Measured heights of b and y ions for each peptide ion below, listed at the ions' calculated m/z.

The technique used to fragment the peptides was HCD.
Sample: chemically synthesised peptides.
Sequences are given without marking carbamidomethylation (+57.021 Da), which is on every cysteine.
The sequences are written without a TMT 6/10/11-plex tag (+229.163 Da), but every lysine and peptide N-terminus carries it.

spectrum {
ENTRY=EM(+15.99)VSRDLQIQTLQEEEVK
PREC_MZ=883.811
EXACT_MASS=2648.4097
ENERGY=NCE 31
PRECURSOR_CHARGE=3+
m/e	Relative intensity	Ion
359.21	0.01	b1
376.28	0.04	y1
475.34	0.03	y2
482.24	0.03	b6^2
602.81	0.01	b8^2
604.39	0.03	y3
659.36	0.02	b9^2
723.38	0.03	b10^2
733.43	0.04	y4
773.91	0.04	b11^2
830.45	0.04	b12^2
848.45	0.01	b5
862.47	1.00	y5
894.48	0.04	b13^2
959.00	0.03	b14^2
990.53	0.04	y6
1023.52	0.03	b15^2
1088.04	0.03	b16^2
1103.61	0.02	y7
1137.58	0.02	b17^2
1204.66	0.03	y8
1332.72	0.01	y9
}

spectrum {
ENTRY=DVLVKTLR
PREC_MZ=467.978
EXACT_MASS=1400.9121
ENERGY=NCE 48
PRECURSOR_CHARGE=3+
m/e	Relative intensity	Ion
175.12	1.00	y1
288.20	0.12	y2
345.20	0.98	b1
373.76	0.02	y4^2
389.25	0.09	y3
444.27	0.84	b2
479.83	0.02	y6^2
507.34	0.17	b5^2
529.37	0.16	y7^2
557.35	0.66	b3
614.41	0.01	b7^2
656.42	0.18	b4
746.51	0.02	y4
845.58	0.02	y5
}

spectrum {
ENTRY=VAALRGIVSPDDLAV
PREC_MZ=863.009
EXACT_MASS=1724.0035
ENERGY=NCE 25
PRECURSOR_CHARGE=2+
m/e	Relative intensity	Ion
189.12	0.02	y2
329.24	0.08	b1
400.28	0.04	b2
471.31	0.02	b3
505.34	0.04	b8^2
548.86	0.05	b9^2
584.40	0.02	b4
629.31	0.08	y6
654.90	0.40	b11^2
712.41	0.93	b12^2
716.35	0.11	y7
740.50	0.03	b5
768.95	0.62	b13^2
804.47	1.00	b14^2
815.41	0.02	y8
910.60	0.03	b7
985.52	0.01	y10
1009.67	0.10	b8
1096.70	0.07	b9
1325.74	0.01	y13
1396.78	0.04	y14
1423.81	0.01	b12
}

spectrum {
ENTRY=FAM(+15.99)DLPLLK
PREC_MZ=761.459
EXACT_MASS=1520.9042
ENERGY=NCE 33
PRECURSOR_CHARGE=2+
m/e	Relative intensity	Ion
350.25	0.04	y4^2
376.28	0.56	y1
377.24	0.39	b1
448.28	0.27	b2
489.36	0.22	y2
595.31	0.07	b3
602.44	0.05	y3
699.50	1.00	y4
710.34	0.58	b4
812.58	0.72	y5
823.42	0.30	b5
927.61	0.10	y6
1033.56	0.07	b7
1074.64	0.04	y7
1145.68	0.07	y8
1146.64	0.09	b8
}

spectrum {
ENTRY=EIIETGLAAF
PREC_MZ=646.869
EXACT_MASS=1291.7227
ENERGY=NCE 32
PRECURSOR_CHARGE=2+
m/e	Relative intensity	Ion
166.09	0.13	y1
237.12	0.10	y2
308.16	0.01	y3
359.21	0.01	b1
472.30	0.05	b2
585.38	0.11	b3
714.42	0.14	b4
815.47	0.07	b5
872.49	1.00	b6
985.58	0.23	b7
1056.61	0.13	b8
1127.65	0.02	b9
}